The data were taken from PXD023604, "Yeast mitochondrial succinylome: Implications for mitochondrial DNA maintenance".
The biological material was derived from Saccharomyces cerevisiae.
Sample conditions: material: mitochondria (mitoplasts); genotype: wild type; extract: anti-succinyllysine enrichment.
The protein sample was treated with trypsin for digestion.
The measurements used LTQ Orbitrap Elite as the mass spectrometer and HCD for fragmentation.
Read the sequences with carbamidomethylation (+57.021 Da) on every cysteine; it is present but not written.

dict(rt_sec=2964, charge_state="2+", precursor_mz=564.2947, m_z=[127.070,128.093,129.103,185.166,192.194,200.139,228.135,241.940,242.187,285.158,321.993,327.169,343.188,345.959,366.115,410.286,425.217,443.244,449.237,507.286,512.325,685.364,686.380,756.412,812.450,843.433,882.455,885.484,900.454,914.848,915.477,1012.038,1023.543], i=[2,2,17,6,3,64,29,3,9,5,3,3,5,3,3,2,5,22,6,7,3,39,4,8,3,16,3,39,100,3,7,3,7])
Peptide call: NIGSAPNAK[Succinyl]R (90%)
Calculated monoisotopic mass: 1126.5731 Da
Precursor mass error: +1.6 ppm
Intensity explained: 61%
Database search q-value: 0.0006
From protein: ATP synthase subunit f, mitochondrial (ATP17, Q06405)
Protein's organism: Saccharomyces cerevisiae
Precursor neutral mass: 1126.575 Da
What each peak is:
  200.14 a2
  228.14 b2
  285.16 b3
  343.19 y5²⁺
  425.22 b5-H2O
  685.36 y5
  843.43 y7
  900.45 y8